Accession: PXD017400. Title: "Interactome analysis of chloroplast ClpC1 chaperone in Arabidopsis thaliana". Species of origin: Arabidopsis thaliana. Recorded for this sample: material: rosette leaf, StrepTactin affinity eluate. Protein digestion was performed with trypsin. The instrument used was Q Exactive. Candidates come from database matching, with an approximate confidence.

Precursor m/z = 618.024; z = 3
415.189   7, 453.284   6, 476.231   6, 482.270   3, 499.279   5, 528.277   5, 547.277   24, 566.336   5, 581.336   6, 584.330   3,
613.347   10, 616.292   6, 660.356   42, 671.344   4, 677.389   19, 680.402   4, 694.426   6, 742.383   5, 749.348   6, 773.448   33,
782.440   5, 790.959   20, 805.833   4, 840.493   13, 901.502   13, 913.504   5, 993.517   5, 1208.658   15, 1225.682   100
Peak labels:
- NIKP internal, 453.284
- y4, 476.231
- b5-NH3, 482.270
- b5, 499.279
- y5, 547.277
- y11 2+, 613.347
- y6, 660.356
- y12 2+, 677.389
- b13-NH3 2+, 680.402
- y7, 773.448
- y14-NH3 2+, 782.440
- y14 2+, 790.959
- y15 2+, 840.493
- y8, 901.502
- y11-NH3, 1208.658
- y11, 1225.682
Best hit: ATVNIKPNLQIIADDVK
Confidence in the match: 99%
Modified residues: none; Theoretical neutral mass: 1851.0466 Da; Matched intensity: 82%; Order not fixed by the main ion series: A1-T2, N4-I5, P7-L9, D14-K17